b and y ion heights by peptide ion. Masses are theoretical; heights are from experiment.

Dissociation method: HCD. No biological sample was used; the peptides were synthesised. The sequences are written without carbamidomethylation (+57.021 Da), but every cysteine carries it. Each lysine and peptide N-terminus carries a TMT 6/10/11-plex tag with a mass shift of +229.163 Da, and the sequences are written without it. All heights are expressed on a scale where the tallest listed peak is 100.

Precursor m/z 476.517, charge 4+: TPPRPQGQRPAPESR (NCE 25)
175.119; 3 y1
244.627; 2 y4 2+
262.151; 41 y2
328.672; 3 y6 2+
331.218; 6 b1
341.216; 15 b4 2+
408.214; 6 y11 3+
416.577; 34 b9 3+
453.772; 3 b6 2+
472.607; 4 b11 3+
482.282; 1 b7 2+
488.246; 11 y4
499.262; 3 y9 2+
524.950; 10 y14 3+
546.312; 3 b8 2+
547.972; 100 b13 3+
559.283; 1 y5
563.292; 2 y10 2+
576.983; 10 b14 3+
611.818; 27 y11 2+
624.362; 3 b9 2+
656.336; 18 y6

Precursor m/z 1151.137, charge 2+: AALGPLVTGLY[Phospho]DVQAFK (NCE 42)
301.207; 70 b1
372.244; 100 b2
376.276; 43 y1
485.328; 50 b3
523.344; 29 y2
542.350; 55 b4
594.381; 31 y3
639.403; 9 b5
722.440; 16 y4
752.487; 34 b6
821.508; 16 y5
851.555; 18 b7
936.535; 5 y6
952.603; 6 b8
1009.624; 6 b9
1122.708; 2 b10
1179.565; 2 y7
1349.670; 2 y9
1450.718; 2 y10
1480.765; 2 b12

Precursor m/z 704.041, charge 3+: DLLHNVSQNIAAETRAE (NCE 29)
148.060; 1 y1
345.197; 5 b1
354.716; 35 b4 2+
375.199; 1 y3
411.737; 100 b5 2+
458.281; 5 b2
461.271; 39 b6 2+
476.246; 14 y4
504.787; 16 b7 2+
568.817; 12 b8 2+
571.365; 23 b3
605.289; 6 y5
625.838; 40 b9 2+
676.326; 17 y6
682.380; 18 b10 2+
708.424; 11 b4
717.899; 6 b11 2+
747.363; 43 y7
753.417; 1 b12 2+
770.379; 1 y14 2+
817.939; 1 b13 2+
822.467; 4 b5
860.447; 10 y8
921.536; 3 b6
974.490; 13 y9
1008.568; 1 b7
1102.549; 6 y10
1189.581; 17 y11
1288.649; 3 y12
1402.692; 2 y13

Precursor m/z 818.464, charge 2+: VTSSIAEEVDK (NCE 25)
329.239; 45 b1
376.276; 100 y1
430.286; 11 b2
491.303; 13 y2
517.318; 5 b3
590.371; 18 y3
604.350; 11 b4
717.434; 21 b5
719.414; 13 y4
788.472; 13 b6
848.456; 13 y5
917.514; 13 b7
919.493; 21 y6
1046.557; 16 b8
1145.625; 8 b9
1206.641; 11 y9
1260.652; 39 b10
1307.689; 18 y10

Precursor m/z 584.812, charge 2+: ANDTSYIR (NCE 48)
175.119; 100 y1
288.203; 10 y2
301.207; 23 b1
415.250; 23 b2
451.266; 6 y3
530.277; 74 b3
538.298; 9 y4
631.325; 29 b4
639.346; 44 y5
718.357; 40 b5
754.373; 4 y6
868.416; 4 y7
881.420; 4 b6

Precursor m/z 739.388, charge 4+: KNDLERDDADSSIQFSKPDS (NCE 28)
318.130; 48 y3
338.197; 2 y4 2+
408.753; 7 b3 2+
443.922; 2 b7 3+
455.248; 4 y6 2+
482.265; 5 b8 3+
519.277; 6 y7 2+
544.286; 19 b10 3+
573.297; 2 b11 3+
602.307; 19 b12 3+
640.002; 26 b13 3+
665.380; 1 b7 2+
675.387; 13 y4
682.688; 100 b14 3+
722.893; 5 b8 2+
731.711; 22 b15 3+
760.722; 8 b16 3+
762.419; 31 y5
815.925; 9 b10 2+
859.441; 2 b11 2+
879.808; 72 b17 3+
902.958; 22 b12 2+
909.488; 28 y6
950.501; 2 b19 3+
959.500; 21 b13 2+
1023.529; 16 b14 2+
1037.547; 12 y7

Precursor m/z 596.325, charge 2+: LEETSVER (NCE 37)
175.119; 100 y1
304.162; 6 y2
343.254; 19 b1
403.230; 4 y3
472.297; 23 b2
490.262; 7 y4
591.310; 26 y5
601.339; 27 b3
702.387; 20 b4
720.352; 23 y6
789.419; 60 b5
849.395; 32 y7
888.488; 27 b6
1017.530; 44 b7